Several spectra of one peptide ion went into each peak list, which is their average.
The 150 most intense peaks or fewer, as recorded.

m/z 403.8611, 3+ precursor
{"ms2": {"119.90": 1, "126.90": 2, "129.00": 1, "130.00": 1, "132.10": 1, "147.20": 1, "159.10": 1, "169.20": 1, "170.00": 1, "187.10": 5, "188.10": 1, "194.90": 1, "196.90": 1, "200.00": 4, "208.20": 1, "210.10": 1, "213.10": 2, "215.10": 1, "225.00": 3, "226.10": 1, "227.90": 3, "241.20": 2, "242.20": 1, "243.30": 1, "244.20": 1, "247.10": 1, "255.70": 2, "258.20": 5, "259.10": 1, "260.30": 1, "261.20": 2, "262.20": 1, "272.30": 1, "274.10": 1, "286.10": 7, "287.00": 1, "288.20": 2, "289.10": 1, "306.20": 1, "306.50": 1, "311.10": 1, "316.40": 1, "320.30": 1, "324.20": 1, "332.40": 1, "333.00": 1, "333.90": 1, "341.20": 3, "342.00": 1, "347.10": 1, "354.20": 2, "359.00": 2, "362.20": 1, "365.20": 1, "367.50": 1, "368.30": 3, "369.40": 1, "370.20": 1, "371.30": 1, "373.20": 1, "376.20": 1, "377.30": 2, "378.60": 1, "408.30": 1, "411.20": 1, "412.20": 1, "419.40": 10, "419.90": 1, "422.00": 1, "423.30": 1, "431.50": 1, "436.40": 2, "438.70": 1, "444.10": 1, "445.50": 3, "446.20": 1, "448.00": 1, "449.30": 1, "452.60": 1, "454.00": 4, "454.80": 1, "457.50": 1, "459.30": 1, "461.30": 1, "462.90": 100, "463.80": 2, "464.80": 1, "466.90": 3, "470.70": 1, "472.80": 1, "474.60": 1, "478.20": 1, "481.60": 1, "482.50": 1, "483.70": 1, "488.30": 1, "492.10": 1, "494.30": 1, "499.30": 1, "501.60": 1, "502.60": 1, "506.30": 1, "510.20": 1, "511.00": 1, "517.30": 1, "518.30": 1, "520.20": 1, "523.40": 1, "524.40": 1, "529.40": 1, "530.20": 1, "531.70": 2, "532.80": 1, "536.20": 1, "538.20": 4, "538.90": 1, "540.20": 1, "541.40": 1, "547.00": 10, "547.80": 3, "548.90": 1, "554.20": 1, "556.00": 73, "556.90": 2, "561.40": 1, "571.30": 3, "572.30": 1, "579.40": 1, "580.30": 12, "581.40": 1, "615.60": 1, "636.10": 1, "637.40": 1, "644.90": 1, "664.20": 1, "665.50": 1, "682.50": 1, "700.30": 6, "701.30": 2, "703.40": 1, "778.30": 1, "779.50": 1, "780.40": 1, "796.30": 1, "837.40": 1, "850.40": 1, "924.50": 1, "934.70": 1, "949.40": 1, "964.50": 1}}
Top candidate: VWSHEYFNK (prob. 99%)
Elemental formula: C58H76N14O15
Theoretical neutral mass: 1208.5615 Da
Protein match: Uncharacterized protein C1711.08 (SPBC1711.08, Q9P782)
Protein's organism: Schizosaccharomyces pombe
Peak annotations:
mz,ion
462.90,y7 2+
556.00,y8 2+
547.00,y8-H2O 2+
419.40,y6 2+
700.30,y5
258.20,a2
571.30,y4
701.30,y5 13C
572.30,y4 13C

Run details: organism=Schizosaccharomyces pombe. For these spectra the fragmentation method was CID. The fragment scans are low resolution (about ±0.5 m/z).